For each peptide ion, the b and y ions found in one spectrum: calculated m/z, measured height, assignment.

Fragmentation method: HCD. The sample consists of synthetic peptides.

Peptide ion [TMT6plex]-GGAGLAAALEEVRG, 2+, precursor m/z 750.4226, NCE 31
picco 232.140: 70 <y2+>
picco 287.192: 150 <b1+>
picco 331.209: 999 <y3+>
picco 344.213: 100 <b2+>
picco 415.250: 190 <b3+>
picco 460.251: 300 <y4+>
picco 472.272: 160 <b4+>
picco 585.356: 280 <b5+>
picco 589.294: 60 <y5+>
picco 656.393: 330 <b6+>
picco 702.378: 80 <y6+>
picco 712.907: 340 <b13++>
picco 727.430: 360 <b7+>
picco 773.415: 120 <y7+>
picco 798.467: 430 <b8+>
picco 844.452: 130 <y8+>
picco 911.551: 170 <b9+>
picco 915.489: 150 <y9+>
picco 1028.573: 40 <y10+>
picco 1040.594: 190 <b10+>
picco 1085.595: 110 <y11+>
picco 1156.632: 40 <y12+>
picco 1169.636: 300 <b11+>
picco 1213.654: 80 <y13+>
picco 1268.705: 30 <b12+>

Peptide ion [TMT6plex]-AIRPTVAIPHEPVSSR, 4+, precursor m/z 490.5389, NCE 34
picco 175.119: 30 <y1+>
picco 262.151: 10 <y2+>
picco 273.156: 90 <y5++>
picco 285.700: 20 <b3++>
picco 349.183: 90 <y3+>
picco 429.270: 90 <b10+++>
picco 434.284: 20 <b6++>
picco 448.251: 70 <y4+>
picco 454.733: 20 <y8++>
picco 469.803: 310 <b7++>
picco 472.284: 100 <b11+++>
picco 504.635: 10 <b12+++>
picco 526.345: 999 <b8++>
picco 545.304: 589 <y5+>
picco 574.871: 100 <b9++>
picco 643.401: 50 <b10++>
picco 674.347: 80 <y6+>
picco 707.922: 20 <b11++>
picco 811.406: 20 <y7+>
picco 938.598: 20 <b7+>
picco 1051.682: 20 <b8+>

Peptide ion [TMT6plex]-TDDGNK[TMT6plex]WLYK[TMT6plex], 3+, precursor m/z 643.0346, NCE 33
picco 376.276: 250 <y1+>
picco 446.245: 250 <b2+>
picco 539.339: 250 <y2+>
picco 545.301: 250 <b6++>
picco 561.272: 749 <b3+>
picco 638.340: 500 <b7++>
picco 683.916: 999 <y7++>
picco 694.882: 250 <b8++>
picco 741.429: 250 <y8++>

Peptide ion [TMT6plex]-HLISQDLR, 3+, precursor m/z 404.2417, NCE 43
picco 175.119: 280 <y1+>
picco 184.118: 80 <b1++>
picco 288.203: 599 <y2+>
picco 367.229: 999 <b1+>
picco 403.230: 40 <y3+>
picco 480.313: 180 <b2+>
picco 531.289: 20 <y4+>
picco 618.321: 90 <y5+>
picco 731.405: 10 <y6+>

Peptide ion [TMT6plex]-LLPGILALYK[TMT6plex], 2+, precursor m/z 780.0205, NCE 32
picco 343.254: 500 <b1+>
picco 376.276: 272 <y1+>
picco 456.338: 999 <b2+>
picco 539.339: 136 <y2+>
picco 552.355: 45 <y8++>
picco 608.897: 45 <y9++>
picco 610.413: 45 <b4+>
picco 652.423: 91 <y3+>
picco 836.544: 182 <y5+>
picco 907.618: 91 <b7+>
picco 1006.650: 45 <y7+>
picco 1020.702: 91 <b8+>
picco 1103.703: 999 <y8+>
picco 1183.765: 91 <b9+>
picco 1216.787: 136 <y9+>

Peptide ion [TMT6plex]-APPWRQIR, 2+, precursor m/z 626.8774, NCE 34
picco 175.119: 375 <y1+>
picco 301.207: 999 <b1+>
picco 476.777: 874 <y7++>
picco 539.822: 125 <b7++>
picco 952.548: 375 <y7+>
picco 1078.636: 125 <b7+>

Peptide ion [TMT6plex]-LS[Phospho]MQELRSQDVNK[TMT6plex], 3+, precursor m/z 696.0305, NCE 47
picco 343.254: 729 <b1+>
picco 376.276: 999 <y1+>
picco 490.319: 689 <y2+>
picco 589.387: 579 <y3+>
picco 594.849: 160 <y8++>
picco 704.414: 310 <y4+>
picco 832.473: 100 <y5+>
picco 919.505: 130 <y6+>

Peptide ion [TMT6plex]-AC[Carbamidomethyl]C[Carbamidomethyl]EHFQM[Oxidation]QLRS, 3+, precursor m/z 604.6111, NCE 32
picco 106.050: 10 <y1+>
picco 262.151: 60 <y2+>
picco 301.207: 20 <b1+>
picco 375.235: 40 <y3+>
picco 444.189: 999 <b5++>
picco 461.238: 70 <b2+>
picco 463.232: 70 <y7++>
picco 503.294: 80 <y4+>
picco 517.723: 250 <b6++>
picco 531.761: 80 <y8++>
picco 581.752: 290 <b7++>
picco 621.269: 100 <b3+>
picco 650.329: 110 <y5+>
picco 655.270: 80 <b8++>
picco 719.299: 80 <b9++>
picco 750.311: 460 <b4+>
picco 775.841: 20 <b10++>
picco 778.388: 210 <y6+>
picco 887.370: 110 <b5+>
picco 925.456: 170 <y7+>

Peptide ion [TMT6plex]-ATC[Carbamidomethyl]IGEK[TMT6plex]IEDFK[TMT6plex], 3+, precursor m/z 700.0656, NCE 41
picco 301.207: 480 <b1+>
picco 376.276: 330 <y1+>
picco 402.255: 230 <b2+>
picco 523.344: 999 <y2+>
picco 562.286: 410 <b3+>
picco 609.849: 220 <b7++>
picco 619.381: 130 <y6++>
picco 638.371: 240 <y3+>
picco 666.391: 70 <b8++>
picco 675.370: 190 <b4+>
picco 683.903: 30 <y7++>
picco 712.414: 130 <y8++>
picco 730.913: 100 <b9++>
picco 732.391: 140 <b5+>
picco 767.414: 240 <y4+>
picco 768.956: 50 <y9++>
picco 788.426: 380 <b10++>
picco 848.971: 70 <y10++>
picco 861.434: 220 <b6+>
picco 861.960: 30 <b11++>
picco 880.498: 170 <y5+>
picco 899.495: 80 <y11++>
picco 1218.692: 20 <b7+>
picco 1237.756: 20 <y6+>
picco 1331.776: 10 <b8+>
picco 1423.820: 40 <y8+>
picco 1575.845: 10 <b10+>

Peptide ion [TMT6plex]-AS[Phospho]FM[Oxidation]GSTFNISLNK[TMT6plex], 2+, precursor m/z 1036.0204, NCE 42
picco 301.207: 839 <b1+>
picco 376.276: 909 <y1+>
picco 468.206: 130 <b2+>
picco 490.319: 999 <y2+>
picco 603.403: 420 <y3+>
picco 615.274: 20 <b3+>
picco 690.435: 659 <y4+>
picco 802.421: 20 <y12++>
picco 803.519: 170 <y5+>
picco 917.562: 100 <y6+>
picco 1064.630: 120 <y7+>
picco 1165.678: 50 <y8+>
picco 1252.710: 30 <y9+>
picco 1309.731: 50 <y10+>

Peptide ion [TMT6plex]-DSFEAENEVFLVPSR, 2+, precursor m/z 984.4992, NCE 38
picco 175.119: 440 <y1+>
picco 262.151: 40 <y2+>
picco 345.197: 799 <b1+>
picco 359.204: 999 <y3+>
picco 432.229: 410 <b2+>
picco 458.272: 270 <y4+>
picco 571.356: 160 <y5+>
picco 579.298: 300 <b3+>
picco 708.340: 609 <b4+>
picco 718.425: 170 <y6+>
picco 779.377: 330 <b5+>
picco 817.493: 260 <y7+>
picco 908.420: 380 <b6+>
picco 946.536: 60 <y8+>
picco 1022.463: 170 <b7+>
picco 1060.579: 190 <y9+>
picco 1151.505: 410 <b8+>
picco 1189.621: 80 <y10+>
picco 1250.574: 230 <b9+>
picco 1260.658: 200 <y11+>
picco 1389.701: 80 <y12+>
picco 1397.642: 130 <b10+>
picco 1510.726: 40 <b11+>
picco 1536.769: 50 <y13+>
picco 1609.795: 10 <b12+>
picco 1623.801: 120 <y14+>
picco 1793.880: 10 <b14+>

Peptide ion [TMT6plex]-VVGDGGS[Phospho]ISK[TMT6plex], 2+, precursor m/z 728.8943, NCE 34
picco 329.239: 999 <b1+>
picco 376.276: 509 <y1+>
picco 428.307: 460 <b2+>
picco 463.308: 410 <y2+>
picco 485.328: 110 <b3+>
picco 576.392: 220 <y3+>
picco 600.355: 749 <b4+>
picco 714.398: 90 <b6+>
picco 1029.482: 30 <y8+>

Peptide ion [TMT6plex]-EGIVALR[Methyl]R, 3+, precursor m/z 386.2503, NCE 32
picco 173.121: 20 <y2++>
picco 175.119: 839 <y1+>
picco 229.664: 30 <y3++>
picco 265.182: 60 <y4++>
picco 314.716: 80 <y5++>
picco 345.236: 40 <y2+>
picco 359.213: 120 <b1+>
picco 371.258: 20 <y6++>
picco 399.769: 290 <y7++>
picco 416.234: 729 <b2+>
picco 458.320: 60 <y3+>
picco 529.318: 999 <b3+>
picco 628.387: 270 <b4+>
picco 699.424: 190 <b5+>
picco 812.508: 60 <b6+>

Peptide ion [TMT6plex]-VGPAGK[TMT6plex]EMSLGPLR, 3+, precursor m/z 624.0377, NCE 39
picco 175.119: 823 <y1+>
picco 329.239: 529 <b1+>
picco 385.256: 59 <y3+>
picco 386.260: 353 <b2+>
picco 442.277: 176 <y4+>
picco 484.818: 118 <b6++>
picco 549.340: 353 <b7++>
picco 554.350: 118 <b4+>
picco 555.361: 118 <y5+>
picco 611.371: 59 <b5+>
picco 614.860: 235 <b8++>
picco 630.371: 59 <y9++>
picco 642.393: 176 <y6+>
picco 658.376: 470 <b9++>
picco 658.882: 411 <y10++>
picco 714.918: 176 <b10++>
picco 742.926: 353 <y12++>
picco 743.429: 823 <b11++>
picco 771.437: 999 <y13++>
picco 773.434: 176 <y7+>
picco 848.497: 176 <b13++>
picco 902.476: 118 <y8+>